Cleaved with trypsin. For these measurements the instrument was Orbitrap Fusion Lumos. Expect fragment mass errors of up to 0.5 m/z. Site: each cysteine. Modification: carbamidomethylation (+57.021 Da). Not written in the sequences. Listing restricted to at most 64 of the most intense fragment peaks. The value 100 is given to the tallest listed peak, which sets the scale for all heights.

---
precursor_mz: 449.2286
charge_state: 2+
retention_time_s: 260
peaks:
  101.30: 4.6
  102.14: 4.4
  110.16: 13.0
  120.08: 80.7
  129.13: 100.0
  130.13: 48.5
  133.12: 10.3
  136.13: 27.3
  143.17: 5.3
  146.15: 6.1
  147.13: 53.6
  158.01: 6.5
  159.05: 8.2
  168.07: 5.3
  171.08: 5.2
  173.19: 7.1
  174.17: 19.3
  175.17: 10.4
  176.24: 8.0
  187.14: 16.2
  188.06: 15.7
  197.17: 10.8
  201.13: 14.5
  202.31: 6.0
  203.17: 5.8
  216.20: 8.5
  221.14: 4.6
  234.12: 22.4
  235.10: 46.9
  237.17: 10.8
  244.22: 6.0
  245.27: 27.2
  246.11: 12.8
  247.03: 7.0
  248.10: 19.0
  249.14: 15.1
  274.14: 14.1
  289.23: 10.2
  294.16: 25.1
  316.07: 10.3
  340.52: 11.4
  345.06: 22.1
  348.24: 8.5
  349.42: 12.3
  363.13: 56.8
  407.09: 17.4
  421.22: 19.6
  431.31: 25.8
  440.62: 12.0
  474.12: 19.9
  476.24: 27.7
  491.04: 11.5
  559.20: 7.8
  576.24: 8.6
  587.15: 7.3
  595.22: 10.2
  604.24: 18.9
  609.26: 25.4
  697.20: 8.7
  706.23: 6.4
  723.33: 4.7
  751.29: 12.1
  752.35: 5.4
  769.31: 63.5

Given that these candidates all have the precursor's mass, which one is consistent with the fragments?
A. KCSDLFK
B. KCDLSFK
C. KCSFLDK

Option A: KCSDLFK. For the b and y ions, the match counts are 10 for A, 8 for B and 5 for C.

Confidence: 0.98
Annotated peaks: 120.08 -> imm(F), 129.13 -> y1-H2O, 147.13 -> y1, 289.23 -> b2, 294.16 -> y2, 348.24 -> a3, 407.09 -> y3, 474.12 -> b4-NH3, 576.24 -> a5, 587.15 -> b5-NH3, 604.24 -> b5, 609.26 -> y5, 723.33 -> a6, 751.29 -> b6, 769.31 -> y6